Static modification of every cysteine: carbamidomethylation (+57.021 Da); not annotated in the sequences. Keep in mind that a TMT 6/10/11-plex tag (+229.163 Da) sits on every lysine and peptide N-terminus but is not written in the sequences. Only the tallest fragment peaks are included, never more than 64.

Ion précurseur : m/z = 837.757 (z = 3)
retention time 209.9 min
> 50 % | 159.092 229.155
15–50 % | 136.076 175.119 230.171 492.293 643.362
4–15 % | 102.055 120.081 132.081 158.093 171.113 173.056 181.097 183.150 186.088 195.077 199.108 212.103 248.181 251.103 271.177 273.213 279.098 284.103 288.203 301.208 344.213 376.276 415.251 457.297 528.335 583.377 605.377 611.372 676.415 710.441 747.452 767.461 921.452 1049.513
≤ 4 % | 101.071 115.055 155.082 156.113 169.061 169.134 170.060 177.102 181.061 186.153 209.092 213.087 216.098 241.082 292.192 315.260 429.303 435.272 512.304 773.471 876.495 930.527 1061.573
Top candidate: NLADYDQWSQGQEAAIGFLR
Chance of being right: 99%
From protein: Light harvesting protein (Lhcf24, R1DAV6)
Protein's organism: Emiliania huxleyi
Measured neutral mass: 2510.249 Da
What each peak is:
| m/z | ion |
|---|---|
| 175.119 | y1+ |
| 288.203 | y2+ |
| 435.272 | y3+ |
| 492.293 | y4+ |
| 605.377 | y5+ |
| 676.415 | y6+ |
| 747.452 | y7+ |
| 876.495 | y8+ |
| 1061.573 | y10+ |
| 344.213 | b1+ |
| 457.297 | b2+ |
| 528.335 | b3+ |
| 643.362 | b4+ |
| 921.452 | b6+ |
| 1049.513 | b7+ |
| 158.093 | y1-NH3+ |
| 271.177 | y2-NH3+ |
| 429.303 | a2+ |
| 171.113 | internal IG |
| 186.088 | internal QG |
| 216.098 | internal SQ |
| 251.103 | internal DY-CO |
| 279.098 | internal DY |
| 101.071 | imm Q |
| 102.055 | imm E |
| 120.081 | imm F |
| 136.076 | imm Y |
| 159.092 | imm W |
| 230.171 | intact tag |

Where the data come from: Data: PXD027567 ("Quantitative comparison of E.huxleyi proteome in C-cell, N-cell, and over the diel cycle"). Taxonomy: Emiliania huxleyi. Protein digestion was performed with trypsin. MS2 spectra: HCD, acquired on Q Exactive HF.